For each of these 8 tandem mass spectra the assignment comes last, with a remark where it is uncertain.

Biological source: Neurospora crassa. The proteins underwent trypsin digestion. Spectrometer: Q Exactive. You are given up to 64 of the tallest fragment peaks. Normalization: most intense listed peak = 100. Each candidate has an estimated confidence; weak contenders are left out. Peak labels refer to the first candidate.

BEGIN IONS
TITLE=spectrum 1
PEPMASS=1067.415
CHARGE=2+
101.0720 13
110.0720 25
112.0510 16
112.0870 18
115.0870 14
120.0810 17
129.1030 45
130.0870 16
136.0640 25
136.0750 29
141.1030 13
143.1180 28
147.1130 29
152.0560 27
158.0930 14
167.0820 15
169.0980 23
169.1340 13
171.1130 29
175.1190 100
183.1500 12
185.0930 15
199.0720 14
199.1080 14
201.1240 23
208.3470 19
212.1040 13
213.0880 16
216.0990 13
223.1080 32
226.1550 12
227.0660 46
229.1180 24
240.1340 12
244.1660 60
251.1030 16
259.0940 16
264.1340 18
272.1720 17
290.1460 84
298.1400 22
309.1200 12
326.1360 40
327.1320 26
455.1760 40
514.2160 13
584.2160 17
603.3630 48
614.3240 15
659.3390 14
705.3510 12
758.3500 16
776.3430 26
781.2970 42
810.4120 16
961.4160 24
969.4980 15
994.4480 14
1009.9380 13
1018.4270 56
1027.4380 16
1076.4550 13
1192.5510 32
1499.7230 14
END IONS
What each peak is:
101.0720	immonium Q
112.0870	immonium R-NH3
120.0810	immonium F
158.0930	y1-NH3
175.1190	y1
201.1240	a2
229.1180	b2
290.1460	y2
776.3430	y6
1018.4270	prec-H3PO4 2+
1076.4550	b9
First choice: DLEQGFRDDS[Phospho]DEEIDDR (high)
PTMs: phosphorylation on S10; Elemental formula: C82H125N24O41P; Theoretical neutral mass: 2132.8172 Da; Order not shown by the fragments: D1-L2, E3-D9, S10-D11, E12-D15

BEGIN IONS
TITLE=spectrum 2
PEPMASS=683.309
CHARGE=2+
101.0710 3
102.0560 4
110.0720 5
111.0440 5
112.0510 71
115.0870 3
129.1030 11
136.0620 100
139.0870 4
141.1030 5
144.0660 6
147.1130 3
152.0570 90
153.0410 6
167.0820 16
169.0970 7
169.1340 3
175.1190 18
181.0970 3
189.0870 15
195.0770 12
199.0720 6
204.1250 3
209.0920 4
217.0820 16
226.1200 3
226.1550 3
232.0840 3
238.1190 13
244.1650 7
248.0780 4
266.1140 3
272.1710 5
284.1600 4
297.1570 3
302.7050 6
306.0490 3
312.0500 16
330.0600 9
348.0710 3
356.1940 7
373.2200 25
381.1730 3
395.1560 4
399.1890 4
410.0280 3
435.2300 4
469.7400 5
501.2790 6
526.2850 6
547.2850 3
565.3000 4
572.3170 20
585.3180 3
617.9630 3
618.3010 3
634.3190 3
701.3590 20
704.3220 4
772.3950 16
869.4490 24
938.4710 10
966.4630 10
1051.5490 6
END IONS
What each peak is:
101.0710	immonium Q
102.0560	immonium E
175.1190	y1
189.0870	a2
199.0720	b2-H2O
217.0820	b2
297.1570	AQP internal
356.1940	y3-NH3
373.2200	y3
399.1890	b4-H3PO4
435.2300	y8 2+
469.7400	y9-H3PO4 2+
501.2790	y4
526.2850	y10-H3PO4 2+
572.3170	y5
634.3190	prec-H3PO4 2+
701.3590	y6
772.3950	y7
869.4490	y8
938.4710	y9-H3PO4
1051.5490	y10-H3PO4
First choice: DTLS[Phospho]PAEAQPTR (very high)
PTMs: phosphorylation on S4; Elemental formula: C53H89N16O24P; Theoretical neutral mass: 1364.5973 Da; Order not shown by the fragments: D1-T2, L3-S4, P10-T11

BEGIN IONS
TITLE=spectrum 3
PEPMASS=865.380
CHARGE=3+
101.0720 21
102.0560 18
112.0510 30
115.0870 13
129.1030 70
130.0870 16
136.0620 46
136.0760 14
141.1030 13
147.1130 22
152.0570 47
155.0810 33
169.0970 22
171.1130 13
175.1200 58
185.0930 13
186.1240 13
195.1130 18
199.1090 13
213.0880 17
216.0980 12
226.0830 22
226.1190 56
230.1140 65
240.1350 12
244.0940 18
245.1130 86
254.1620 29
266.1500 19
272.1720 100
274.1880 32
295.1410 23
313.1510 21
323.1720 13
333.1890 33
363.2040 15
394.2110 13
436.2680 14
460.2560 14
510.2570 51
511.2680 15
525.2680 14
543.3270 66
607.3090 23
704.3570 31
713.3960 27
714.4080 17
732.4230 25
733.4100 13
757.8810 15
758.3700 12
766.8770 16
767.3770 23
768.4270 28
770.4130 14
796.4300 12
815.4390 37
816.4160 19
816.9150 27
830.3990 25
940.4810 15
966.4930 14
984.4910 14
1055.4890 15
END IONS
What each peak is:
101.0720	immonium Q
102.0560	a1
136.0760	immonium Y
175.1200	y1
216.0980	a2
226.0830	b2-H2O
244.0940	b2
333.1890	y3
543.3270	y5
713.3960	y7-H3PO4
1055.4890	b10-H2O
First choice: ENTSGPRPYAQTGVS[Phospho]GTST[Phospho]PIGTR (very low); or ENTSGPRPYAQTGVS[Phospho]GTS[Phospho]TPIGTR (very low); or ENTS[Phospho]GPRPYAQTGVSGTST[Phospho]PIGTR (very low); or ENT[Phospho]SGPRPYAQTGVSGTST[Phospho]PIGTR (very low)

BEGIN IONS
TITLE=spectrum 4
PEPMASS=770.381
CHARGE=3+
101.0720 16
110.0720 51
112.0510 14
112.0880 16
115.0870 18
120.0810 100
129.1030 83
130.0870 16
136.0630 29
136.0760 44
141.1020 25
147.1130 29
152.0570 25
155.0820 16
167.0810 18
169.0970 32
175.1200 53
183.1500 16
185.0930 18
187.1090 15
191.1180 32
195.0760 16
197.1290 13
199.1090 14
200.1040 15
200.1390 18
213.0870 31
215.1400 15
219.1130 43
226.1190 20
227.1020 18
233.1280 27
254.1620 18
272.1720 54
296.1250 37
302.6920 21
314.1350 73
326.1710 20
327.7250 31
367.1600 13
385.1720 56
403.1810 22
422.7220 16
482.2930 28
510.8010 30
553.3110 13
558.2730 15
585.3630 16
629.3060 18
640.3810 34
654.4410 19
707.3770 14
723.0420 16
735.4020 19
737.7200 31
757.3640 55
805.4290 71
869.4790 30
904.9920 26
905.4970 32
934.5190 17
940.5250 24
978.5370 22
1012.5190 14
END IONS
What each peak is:
112.0880	immonium R-NH3
136.0760	immonium Y
175.1200	y1
200.1040	AAG internal
213.0870	b2-H2O
226.1190	AGP internal
254.1620	y2-H2O
272.1720	y2
314.1350	b3-H2O
326.1710	PDI internal
327.7250	y5 2+
367.1600	GPPD internal
385.1720	b4-H2O
403.1810	b4
482.2930	y8 2+
510.8010	y9 2+
654.4410	y5
735.4020	y14 2+
737.7200	prec-H3PO4 3+
805.4290	y16-H3PO4 2+
869.4790	y17-H3PO4 2+
904.9920	y18-H3PO4 2+
905.4970	y18-H3PO4 2+ isotope
940.5250	y19-H3PO4 2+
First choice: [Acetyl]-STTAAKAS[Phospho]GSYAAGPPDILRPR (high)
PTMs: acetylation on the N-terminus and phosphorylation on S8; Elemental formula: C96H158N29O35P; Theoretical neutral mass: 2308.1213 Da; Order not shown by the fragments: S1-A4, A5-S8, G9-A13, P15-D17, I18-R20

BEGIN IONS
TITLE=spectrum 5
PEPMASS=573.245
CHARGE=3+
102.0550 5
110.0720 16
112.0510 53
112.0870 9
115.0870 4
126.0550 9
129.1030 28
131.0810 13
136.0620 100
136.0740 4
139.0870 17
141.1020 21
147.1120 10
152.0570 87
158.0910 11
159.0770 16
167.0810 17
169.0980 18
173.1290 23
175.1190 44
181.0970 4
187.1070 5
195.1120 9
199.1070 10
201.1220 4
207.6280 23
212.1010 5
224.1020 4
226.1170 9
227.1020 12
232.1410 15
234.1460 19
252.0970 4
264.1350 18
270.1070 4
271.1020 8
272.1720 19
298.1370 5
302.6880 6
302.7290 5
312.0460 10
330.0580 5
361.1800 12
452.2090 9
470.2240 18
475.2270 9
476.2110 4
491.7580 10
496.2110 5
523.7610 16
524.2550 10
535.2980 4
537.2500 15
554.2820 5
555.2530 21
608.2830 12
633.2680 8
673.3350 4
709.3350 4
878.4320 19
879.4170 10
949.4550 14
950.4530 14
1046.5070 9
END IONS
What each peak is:
102.0550	immonium E
129.1030	y1-H2O
147.1120	y1
173.1290	a2
201.1220	b2
234.1460	y2
470.2240	b5-H3PO4
537.2500	y5
608.2830	y6
709.3350	y7
First choice: TVS[Phospho]EAPEAGSTASTDSK (low); or TVSEAPEAGS[Phospho]TASTDSK (very low)

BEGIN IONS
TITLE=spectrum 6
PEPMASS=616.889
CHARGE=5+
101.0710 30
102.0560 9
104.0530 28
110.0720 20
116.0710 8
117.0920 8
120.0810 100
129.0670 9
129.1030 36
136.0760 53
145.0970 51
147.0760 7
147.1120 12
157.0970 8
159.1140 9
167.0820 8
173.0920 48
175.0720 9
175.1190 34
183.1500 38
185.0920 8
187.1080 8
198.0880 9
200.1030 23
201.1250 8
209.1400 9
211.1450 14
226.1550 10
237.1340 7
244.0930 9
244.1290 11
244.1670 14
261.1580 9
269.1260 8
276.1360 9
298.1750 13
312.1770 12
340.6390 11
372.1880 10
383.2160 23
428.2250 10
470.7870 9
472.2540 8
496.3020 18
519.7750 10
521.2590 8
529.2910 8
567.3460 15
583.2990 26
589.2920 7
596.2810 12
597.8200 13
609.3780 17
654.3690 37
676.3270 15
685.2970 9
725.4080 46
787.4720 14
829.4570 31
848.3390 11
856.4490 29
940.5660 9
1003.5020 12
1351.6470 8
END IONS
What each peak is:
101.0710	immonium Q
104.0530	immonium M
110.0720	immonium H
120.0810	immonium F
145.0970	a2
147.0760	SS-CO internal
157.0970	PS-CO internal
159.1140	SV-CO internal
167.0820	PS-H2O internal
173.0920	b2
175.0720	SS internal
175.1190	y1
183.1500	PI-CO internal
185.0920	PS internal
187.1080	SV internal
200.1030	AQ internal
201.1250	IS internal
211.1450	PI internal
244.1290	b3
276.1360	QF internal
298.1750	SPI internal
312.1770	y2
372.1880	b4
383.2160	y3
496.3020	y4
521.2590	y15 3+
567.3460	y5
589.2920	y11 2+
654.3690	y6
676.3270	y13 2+
725.4080	y7
856.4490	y8
1003.5020	y9
1351.6470	y13
First choice: TAAQFSVS[Phospho]PSTFQSPISSSSFMASALAHR (low); or TAAQFSVSPSTFQS[Phospho]PISSSSFMASALAHR (very low); or TAAQFS[Phospho]VSPSTFQSPISSSSFMASALAHR (very low); or TAAQFSVSPS[Phospho]TFQSPISSSSFMASALAHR (very low)

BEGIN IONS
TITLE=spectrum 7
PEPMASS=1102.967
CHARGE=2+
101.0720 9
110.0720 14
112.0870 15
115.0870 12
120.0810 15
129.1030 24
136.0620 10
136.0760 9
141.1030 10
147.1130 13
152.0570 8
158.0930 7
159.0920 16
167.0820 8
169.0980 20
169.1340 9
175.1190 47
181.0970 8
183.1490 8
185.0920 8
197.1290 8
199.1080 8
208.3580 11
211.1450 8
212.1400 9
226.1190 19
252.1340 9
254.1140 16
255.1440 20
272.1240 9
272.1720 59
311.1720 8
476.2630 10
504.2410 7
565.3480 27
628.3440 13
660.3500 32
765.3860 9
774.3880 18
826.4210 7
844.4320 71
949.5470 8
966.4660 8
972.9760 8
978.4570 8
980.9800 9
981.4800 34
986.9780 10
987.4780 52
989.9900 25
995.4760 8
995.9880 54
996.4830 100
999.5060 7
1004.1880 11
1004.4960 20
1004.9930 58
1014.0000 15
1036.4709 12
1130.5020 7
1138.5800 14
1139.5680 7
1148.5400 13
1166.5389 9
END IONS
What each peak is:
101.0720	a1
112.0870	immonium R-NH3
120.0810	immonium F
158.0930	y1-NH3
159.0920	immonium W
175.1190	y1
254.1140	SPS-H2O internal
255.1440	y2-NH3
272.1240	SPS internal
272.1720	y2
476.2630	y4
660.3500	y6
826.4210	y8-H2O
844.4320	y8
First choice: QFWPS[Phospho]SRPQS[Phospho]PSPSGFPR (low); or QFWPSS[Phospho]RPQS[Phospho]PSPSGFPR (low)

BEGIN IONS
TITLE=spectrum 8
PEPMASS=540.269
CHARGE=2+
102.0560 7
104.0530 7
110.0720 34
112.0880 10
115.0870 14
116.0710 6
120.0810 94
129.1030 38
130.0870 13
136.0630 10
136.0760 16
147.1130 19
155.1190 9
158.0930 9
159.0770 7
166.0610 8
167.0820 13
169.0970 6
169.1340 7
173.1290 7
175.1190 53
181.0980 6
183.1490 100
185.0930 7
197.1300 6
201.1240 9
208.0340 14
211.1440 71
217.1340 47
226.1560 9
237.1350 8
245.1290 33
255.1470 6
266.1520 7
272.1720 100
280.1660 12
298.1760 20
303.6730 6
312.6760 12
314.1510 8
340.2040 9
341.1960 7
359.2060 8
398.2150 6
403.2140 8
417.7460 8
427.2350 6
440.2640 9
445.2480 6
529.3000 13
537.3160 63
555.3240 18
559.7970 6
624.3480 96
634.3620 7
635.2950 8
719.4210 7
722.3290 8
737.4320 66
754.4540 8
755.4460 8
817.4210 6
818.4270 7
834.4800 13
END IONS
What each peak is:
112.0880	immonium R-NH3
120.0810	immonium F
158.0930	y1-NH3
167.0820	SP-H2O internal
169.1340	PV-CO internal
173.1290	LS-CO internal
175.1190	y1
183.1490	PL-CO internal
185.0930	SP internal
197.1300	PV internal
201.1240	LS internal
211.1440	PL internal
217.1340	a2
245.1290	b2
255.1470	y2-NH3
272.1720	y2
280.1660	PLS-H2O internal
298.1760	PLS internal
312.6760	y6-H3PO4 2+
340.2040	b3-H2O
341.1960	y3-H3PO4
417.7460	y8-H3PO4 2+
427.2350	b4-H2O
440.2640	y4-H3PO4
445.2480	b4
537.3160	y5-H3PO4
624.3480	y6-H3PO4
635.2950	y5
722.3290	y6
737.4320	y7-H3PO4
834.4800	y8-H3PO4
First choice: FPLSPVS[Phospho]PR (high); or FPLS[Phospho]PVSPR (very low)
PTMs: phosphorylation on S7; Elemental formula: C47H75N12O15P; Theoretical neutral mass: 1078.5212 Da; Order not shown by the fragments: F1-P2, P5-S7